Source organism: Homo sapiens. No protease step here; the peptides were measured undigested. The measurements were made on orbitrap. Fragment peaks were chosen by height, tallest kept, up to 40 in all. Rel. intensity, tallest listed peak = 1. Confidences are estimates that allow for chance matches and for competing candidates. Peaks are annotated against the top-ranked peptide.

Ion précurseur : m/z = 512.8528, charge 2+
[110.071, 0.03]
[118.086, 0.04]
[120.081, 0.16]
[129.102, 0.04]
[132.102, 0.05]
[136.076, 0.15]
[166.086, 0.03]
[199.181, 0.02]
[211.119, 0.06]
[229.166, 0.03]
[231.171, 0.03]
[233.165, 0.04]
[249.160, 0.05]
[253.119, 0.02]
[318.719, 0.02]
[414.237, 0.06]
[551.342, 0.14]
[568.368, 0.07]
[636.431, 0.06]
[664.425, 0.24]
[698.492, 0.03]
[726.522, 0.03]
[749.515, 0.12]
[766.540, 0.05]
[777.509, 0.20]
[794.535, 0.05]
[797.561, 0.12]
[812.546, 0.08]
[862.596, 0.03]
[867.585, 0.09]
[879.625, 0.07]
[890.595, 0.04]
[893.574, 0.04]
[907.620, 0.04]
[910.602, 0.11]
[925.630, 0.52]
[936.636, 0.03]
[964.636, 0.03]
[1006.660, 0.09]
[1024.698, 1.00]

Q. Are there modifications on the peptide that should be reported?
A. No modifications to list.

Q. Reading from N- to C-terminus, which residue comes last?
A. Valine, V.

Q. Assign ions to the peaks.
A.
  118.086 y1 +V
  231.171 y2 +L
  726.522 y6
  797.561 y7 +A
  568.368 b5
  794.535 b7 +LL
  907.620 b8 +L
  936.636 y8-NH3
  211.119 b2-NH3
  551.342 b5-NH3
  664.425 b6-NH3
  777.509 b7-NH3
  890.595 b8-NH3
  766.540 a7
  879.625 a8
  1024.698 parent

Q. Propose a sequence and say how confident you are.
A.
#1 ARALRLLLV, very high, 99%

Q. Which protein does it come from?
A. TLR4 interactor with leucine rich repeats (TRIL, Q7L0X0), residues 4 to 12.

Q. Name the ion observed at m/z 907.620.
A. At m/z 907.620: b8, corresponding to the first 8 residues (ARALRLLL), charge 1+.

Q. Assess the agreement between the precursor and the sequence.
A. m/z (calc) = 512.8531; error = -0.6 ppm.

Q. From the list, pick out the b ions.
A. b5, b7 and b8.